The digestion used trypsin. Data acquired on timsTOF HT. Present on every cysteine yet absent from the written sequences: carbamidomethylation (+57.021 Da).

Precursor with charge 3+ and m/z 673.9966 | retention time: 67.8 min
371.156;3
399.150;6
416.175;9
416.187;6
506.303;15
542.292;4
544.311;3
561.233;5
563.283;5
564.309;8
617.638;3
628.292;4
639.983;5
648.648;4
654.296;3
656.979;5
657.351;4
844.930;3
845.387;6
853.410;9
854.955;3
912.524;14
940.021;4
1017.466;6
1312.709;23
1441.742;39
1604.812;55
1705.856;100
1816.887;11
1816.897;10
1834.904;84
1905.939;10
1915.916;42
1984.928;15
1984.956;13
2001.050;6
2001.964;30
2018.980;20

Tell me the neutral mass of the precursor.
The value is 2018.968 Da, the product of (m/z − 1.00728) and 3.

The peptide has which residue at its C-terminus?
R (arginine).

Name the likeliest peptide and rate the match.
1. NAETYEWDVPREELLR - 0.99

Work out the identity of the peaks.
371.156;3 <?>
399.150;6 <b4-NH3>
416.175;9 <b4>
416.187;6 <?>
506.303;15 <y8 2+>
542.292;4 <?>
544.311;3 <?>
561.233;5 <b5-H2O>
563.283;5 <?>
564.309;8 <?>
617.638;3 <?>
628.292;4 <?>
639.983;5 <?>
648.648;4 <?>
654.296;3 <?>
656.979;5 <?>
657.351;4 <?>
844.930;3 <?>
845.387;6 <?>
853.410;9 <?>
854.955;3 <?>
912.524;14 <y7>
940.021;4 <?>
1017.466;6 <?>
1312.709;23 <y10>
1441.742;39 <y11>
1604.812;55 <y12>
1705.856;100 <y13>
1816.887;11 <y14-H2O>
1816.897;10 <?>
1834.904;84 <y14>
1905.939;10 <y15>
1915.916;42 <?>
1984.928;15 <?>
1984.956;13 <?>
2001.050;6 <?>
2001.964;30 <?>
2018.980;20 <?>

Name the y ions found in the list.
y7, y8, y10, y11, y12, y13, y14 and y15.

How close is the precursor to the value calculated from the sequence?
The calculated m/z equals 673.9972; accordingly, the error equals -0.9 ppm.

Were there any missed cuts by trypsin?
1 missed, following R11.

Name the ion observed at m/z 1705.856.
m/z 1705.856 is assigned as y13, that is, the last 13 residues (TYEWDVPREELLR), charge 1+.